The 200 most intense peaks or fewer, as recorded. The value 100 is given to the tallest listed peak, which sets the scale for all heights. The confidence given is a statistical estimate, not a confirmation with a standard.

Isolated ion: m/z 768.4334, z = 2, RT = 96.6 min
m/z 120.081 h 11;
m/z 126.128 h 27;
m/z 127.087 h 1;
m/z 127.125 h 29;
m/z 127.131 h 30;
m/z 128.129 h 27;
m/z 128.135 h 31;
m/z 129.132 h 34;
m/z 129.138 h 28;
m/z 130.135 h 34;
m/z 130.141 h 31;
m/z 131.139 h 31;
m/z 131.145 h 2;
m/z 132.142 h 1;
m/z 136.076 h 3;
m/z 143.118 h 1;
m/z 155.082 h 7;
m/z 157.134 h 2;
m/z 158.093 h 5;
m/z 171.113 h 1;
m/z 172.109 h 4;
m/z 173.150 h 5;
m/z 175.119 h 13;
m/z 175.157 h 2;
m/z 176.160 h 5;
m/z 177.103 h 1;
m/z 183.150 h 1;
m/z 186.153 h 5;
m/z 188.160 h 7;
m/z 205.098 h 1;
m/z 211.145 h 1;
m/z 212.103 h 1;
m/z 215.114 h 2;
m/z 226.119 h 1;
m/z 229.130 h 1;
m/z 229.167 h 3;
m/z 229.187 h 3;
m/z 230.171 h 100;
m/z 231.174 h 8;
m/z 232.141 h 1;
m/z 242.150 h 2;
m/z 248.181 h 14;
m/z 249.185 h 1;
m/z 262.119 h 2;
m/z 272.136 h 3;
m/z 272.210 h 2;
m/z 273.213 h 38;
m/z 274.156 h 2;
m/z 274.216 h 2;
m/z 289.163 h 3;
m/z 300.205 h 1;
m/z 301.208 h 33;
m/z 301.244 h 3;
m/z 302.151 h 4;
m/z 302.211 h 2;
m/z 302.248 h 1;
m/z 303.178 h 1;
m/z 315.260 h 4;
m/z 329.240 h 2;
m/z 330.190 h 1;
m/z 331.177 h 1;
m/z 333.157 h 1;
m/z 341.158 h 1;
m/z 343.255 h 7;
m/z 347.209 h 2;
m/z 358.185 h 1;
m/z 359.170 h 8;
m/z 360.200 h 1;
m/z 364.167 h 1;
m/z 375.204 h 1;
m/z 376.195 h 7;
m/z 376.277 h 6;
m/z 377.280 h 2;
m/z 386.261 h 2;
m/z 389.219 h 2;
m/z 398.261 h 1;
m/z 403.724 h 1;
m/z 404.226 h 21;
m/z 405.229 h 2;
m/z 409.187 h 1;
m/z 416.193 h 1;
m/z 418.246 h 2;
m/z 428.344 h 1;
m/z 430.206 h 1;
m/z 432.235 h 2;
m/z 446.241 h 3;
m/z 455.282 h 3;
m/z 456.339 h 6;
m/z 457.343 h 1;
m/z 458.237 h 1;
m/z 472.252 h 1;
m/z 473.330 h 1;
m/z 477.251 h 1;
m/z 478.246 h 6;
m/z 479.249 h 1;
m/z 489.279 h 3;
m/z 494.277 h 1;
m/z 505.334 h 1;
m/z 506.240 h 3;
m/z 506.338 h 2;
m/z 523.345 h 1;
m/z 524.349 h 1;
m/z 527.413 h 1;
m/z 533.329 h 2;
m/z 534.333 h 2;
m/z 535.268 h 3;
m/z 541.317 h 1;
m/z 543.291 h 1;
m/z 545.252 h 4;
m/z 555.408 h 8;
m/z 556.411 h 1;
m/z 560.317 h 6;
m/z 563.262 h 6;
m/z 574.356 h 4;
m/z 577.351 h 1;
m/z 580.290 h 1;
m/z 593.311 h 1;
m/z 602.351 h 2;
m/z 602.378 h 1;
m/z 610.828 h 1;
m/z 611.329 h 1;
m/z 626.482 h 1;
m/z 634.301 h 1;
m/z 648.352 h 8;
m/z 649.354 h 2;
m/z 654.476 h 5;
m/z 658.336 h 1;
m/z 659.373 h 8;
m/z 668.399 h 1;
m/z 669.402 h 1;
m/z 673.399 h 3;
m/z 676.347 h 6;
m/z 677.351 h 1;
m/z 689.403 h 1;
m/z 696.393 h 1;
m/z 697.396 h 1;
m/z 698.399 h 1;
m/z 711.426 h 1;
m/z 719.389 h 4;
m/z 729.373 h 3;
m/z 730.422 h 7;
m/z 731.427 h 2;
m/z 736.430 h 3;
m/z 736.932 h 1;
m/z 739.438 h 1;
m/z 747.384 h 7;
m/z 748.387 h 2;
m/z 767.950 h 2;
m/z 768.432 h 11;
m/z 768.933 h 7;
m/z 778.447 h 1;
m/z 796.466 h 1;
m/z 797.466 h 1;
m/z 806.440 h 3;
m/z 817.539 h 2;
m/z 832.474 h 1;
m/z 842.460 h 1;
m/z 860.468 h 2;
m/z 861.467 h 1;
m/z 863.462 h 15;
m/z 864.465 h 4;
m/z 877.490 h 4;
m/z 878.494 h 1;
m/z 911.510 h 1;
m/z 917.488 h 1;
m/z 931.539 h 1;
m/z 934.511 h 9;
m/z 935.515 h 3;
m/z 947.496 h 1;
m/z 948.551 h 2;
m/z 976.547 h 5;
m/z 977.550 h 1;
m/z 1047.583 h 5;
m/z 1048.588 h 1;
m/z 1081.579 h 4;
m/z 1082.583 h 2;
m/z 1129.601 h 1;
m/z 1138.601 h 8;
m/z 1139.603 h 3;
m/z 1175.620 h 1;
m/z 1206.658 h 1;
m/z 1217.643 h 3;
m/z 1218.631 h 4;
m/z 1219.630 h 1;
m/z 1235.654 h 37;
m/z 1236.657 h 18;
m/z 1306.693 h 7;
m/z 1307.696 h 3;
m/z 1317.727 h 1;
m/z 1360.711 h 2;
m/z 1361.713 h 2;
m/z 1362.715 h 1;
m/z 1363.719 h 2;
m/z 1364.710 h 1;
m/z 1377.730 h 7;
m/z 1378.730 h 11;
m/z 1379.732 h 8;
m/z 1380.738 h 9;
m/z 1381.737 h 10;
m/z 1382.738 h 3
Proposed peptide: (+229.16)-APGFGFGIAISGGR
Certainty: almost certain, 99%
Elemental formula: C68[13C]4H111N18[15N]O18
Matched intensity: 71%
Bond coverage: 13 of 13
Protein: Tight junction protein 1 (Tjp1, P39447)
Location: 29-42
Taxon: Mus musculus
Observed mass: 1534.852 Da
Assigned peaks:
| m/z | ion |
|---|---|
| 175.12 | y_1 |
| 232.14 | y_2 |
| 289.16 | y_3 |
| 376.20 | y_4 |
| 489.28 | y_5 |
| 560.32 | y_6 |
| 673.40 | y_7 |
| 730.42 | y_8 |
| 877.49 | y_9 |
| 934.51 | y_10 |
| 1081.58 | y_11 |
| 1138.60 | y_12 |
| 1235.65 | y_13 |
| 301.21 | b_1 |
| 398.26 | b_2 |
| 455.28 | b_3 |
| 602.35 | b_4 |
| 659.37 | b_5 |
| 806.44 | b_6 |
| 863.46 | b_7 |
| 976.55 | b_8 |
| 1047.58 | b_9 |
| 158.09 | y_1-NH3 |
| 215.11 | y_2-NH3 |
| 272.14 | y_3-NH3 |
| 358.19 | y_4-H2O |
| 359.17 | y_4-NH3 |
| 472.25 | y_5-NH3 |
| 543.29 | y_6-NH3 |
| 860.47 | y_9-NH3 |
| 917.49 | y_10-NH3 |
| 1217.64 | y_13-H2O |
| 1218.63 | y_13-NH3 |
| 273.21 | a_1 |
| 574.36 | a_4 |
| 778.45 | a_6 |
| 948.55 | a_8 |
| 768.43 | p 2+ |
| 127.09 | int(PG-CO) |
| 143.12 | int(GI-CO) |
| 155.08 | int(PG) |
| 171.11 | int(GI) |
| 177.10 | int(GF-CO) |
| 205.10 | int(GF) |
| 242.15 | int(GIA) |
| 262.12 | int(GFG) |
| 302.15 | int(PGF) |
| 375.20 | int(GFGI) |
| 389.22 | int(FGIA) |
| 409.19 | int(GFGF) |
| 506.24 | int(PGFGF) |
| 563.26 | int(PGFGFG) |
| 120.08 | immonium F |
| 230.17 | tag ion |
| 126.13 | reporter ion |
| 127.13 | reporter ion |
| 127.13 | reporter ion |
| 128.13 | reporter ion |
| 128.14 | reporter ion |
| 129.13 | reporter ion |
| 129.14 | reporter ion |
| 130.14 | reporter ion |
| 130.14 | reporter ion |
| 131.14 | reporter ion |
| 131.15 | reporter ion |
| 132.14 | reporter ion isotope |
| 231.17 | tag ion isotope |
| 274.22 | a_1 isotope |
| 302.21 | b_1 isotope |
| 731.43 | y_8 isotope |
| 768.93 | p 2+ isotope |
| 861.47 | y_9-NH3 isotope |
| 864.47 | b_7 isotope |
| 878.49 | y_9 isotope |
| 935.52 | y_10 isotope |
| 977.55 | b_8 isotope |
| 1048.59 | b_9 isotope |
| 1082.58 | y_11 isotope |
| 1139.60 | y_12 isotope |
| 1219.63 | y_13-NH3 isotope |
| 1236.66 | y_13 isotope |

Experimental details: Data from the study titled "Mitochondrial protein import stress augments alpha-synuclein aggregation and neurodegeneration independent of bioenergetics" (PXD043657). The analysed material came from Mus musculus. Recorded for this sample: material: spinal cord, Triton X-100 insoluble fraction; extract: 0.5% Triton X-100 insoluble fraction. Proteins were digested with trypsin. Measurements were performed with Orbitrap Fusion Lumos as the instrument.